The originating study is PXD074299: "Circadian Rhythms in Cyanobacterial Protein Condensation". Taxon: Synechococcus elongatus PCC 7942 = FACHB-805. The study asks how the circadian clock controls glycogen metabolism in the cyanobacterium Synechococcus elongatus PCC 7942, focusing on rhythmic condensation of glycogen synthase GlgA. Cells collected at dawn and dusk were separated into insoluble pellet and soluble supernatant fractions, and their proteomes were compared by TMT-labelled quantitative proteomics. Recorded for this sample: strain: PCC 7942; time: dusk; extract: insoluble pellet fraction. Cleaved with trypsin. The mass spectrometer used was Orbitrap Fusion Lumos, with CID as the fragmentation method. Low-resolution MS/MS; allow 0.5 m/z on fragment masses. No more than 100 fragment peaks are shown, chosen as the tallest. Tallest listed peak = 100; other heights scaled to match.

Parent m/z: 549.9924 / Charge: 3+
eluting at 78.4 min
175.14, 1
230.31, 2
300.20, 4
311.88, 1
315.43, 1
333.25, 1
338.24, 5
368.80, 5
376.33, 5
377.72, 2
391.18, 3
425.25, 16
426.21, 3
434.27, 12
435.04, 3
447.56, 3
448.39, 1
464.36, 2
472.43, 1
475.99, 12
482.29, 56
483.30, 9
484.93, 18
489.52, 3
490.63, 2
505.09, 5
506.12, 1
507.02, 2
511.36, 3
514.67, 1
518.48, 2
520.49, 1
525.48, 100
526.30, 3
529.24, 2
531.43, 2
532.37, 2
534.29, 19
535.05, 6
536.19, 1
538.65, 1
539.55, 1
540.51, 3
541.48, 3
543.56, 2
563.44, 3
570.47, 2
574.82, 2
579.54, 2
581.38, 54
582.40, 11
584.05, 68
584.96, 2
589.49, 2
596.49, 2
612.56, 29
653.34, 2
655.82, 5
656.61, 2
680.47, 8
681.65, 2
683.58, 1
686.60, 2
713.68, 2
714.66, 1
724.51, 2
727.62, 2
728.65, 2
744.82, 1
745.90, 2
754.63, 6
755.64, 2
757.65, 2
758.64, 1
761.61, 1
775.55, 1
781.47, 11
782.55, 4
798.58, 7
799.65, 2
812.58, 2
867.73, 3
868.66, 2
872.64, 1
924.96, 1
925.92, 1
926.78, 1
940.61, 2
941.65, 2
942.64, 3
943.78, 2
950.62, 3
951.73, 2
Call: (+229.16)-PIGVSAITVVGSYR, 99%
Modifications: a TMT 6/10/11-plex tag on the N-terminus
Chemical formula: C72[13C]4H127N18[15N]O21
Theoretical neutral mass: 1646.9558 Da
Precursor error: -0.3 ppm
Intensity explained: 75%
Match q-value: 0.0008
Taxon: Synechococcus elongatus
Precursor neutral mass: 1646.955 Da
Matched peaks:
m/z 525.48: b9-H2O++
m/z 584.05: b10++
m/z 482.29: y4
m/z 581.38: y5
m/z 612.56: b11++
m/z 534.29: b9++
m/z 484.93: b8++
m/z 425.25: y3
m/z 475.99: b8-H2O++
m/z 434.27: b7++
m/z 582.40: y5 isotope
m/z 781.47: y7
m/z 680.47: y6
m/z 754.63: b6
m/z 338.24: y2
m/z 782.55: y7 isotope
m/z 426.21: y3 isotope
m/z 391.18: y7++
m/z 867.73: b7
m/z 950.62: b8-H2O
m/z 563.44: y5-H2O
m/z 464.36: y4-H2O
m/z 755.64: b6 isotope
m/z 681.65: y6 isotope
m/z 951.73: b8-H2O isotope
m/z 868.66: b7 isotope